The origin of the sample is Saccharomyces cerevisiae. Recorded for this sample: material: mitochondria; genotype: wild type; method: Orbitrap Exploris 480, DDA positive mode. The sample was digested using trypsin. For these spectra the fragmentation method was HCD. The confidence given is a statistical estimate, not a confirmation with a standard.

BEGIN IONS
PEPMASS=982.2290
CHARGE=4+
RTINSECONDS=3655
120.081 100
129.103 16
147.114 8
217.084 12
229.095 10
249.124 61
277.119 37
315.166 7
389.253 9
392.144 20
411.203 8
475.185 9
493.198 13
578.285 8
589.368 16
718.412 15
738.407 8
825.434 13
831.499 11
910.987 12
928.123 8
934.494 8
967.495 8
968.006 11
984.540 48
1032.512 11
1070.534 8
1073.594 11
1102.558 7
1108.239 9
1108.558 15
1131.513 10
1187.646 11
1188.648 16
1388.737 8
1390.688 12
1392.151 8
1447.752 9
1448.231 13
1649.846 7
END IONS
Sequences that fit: {"FEDTLNNSLLSDDDKDAVDGISSSSLNNQIESLNKK": "highly likely"}
PTMs: none
Elemental formula: C163H265N45O67
Theoretical neutral mass: 3924.8712 Da
Explained intensity: 62%
Backbone bonds with an ion: 11 of 35
Organism: Saccharomyces cerevisiae
Residues whose order the peaks leave open: F1-E2, L5-V18, D19-L26, N28-Q29, S32-L33, N34-K35
Labelled peaks:
120.081: immonium F
249.124: a2
277.119: b2
392.144: b3
589.368: y5
129.103: y1-H2O
1188.648: y10 isotope
718.412: y6
493.198: b4
217.084: internal DT
1073.594: y9
1187.646: y10
831.499: y7
229.095: internal NN
389.253: y3
475.185: b4-H2O
147.114: y1
967.495: y18++
315.166: internal NSL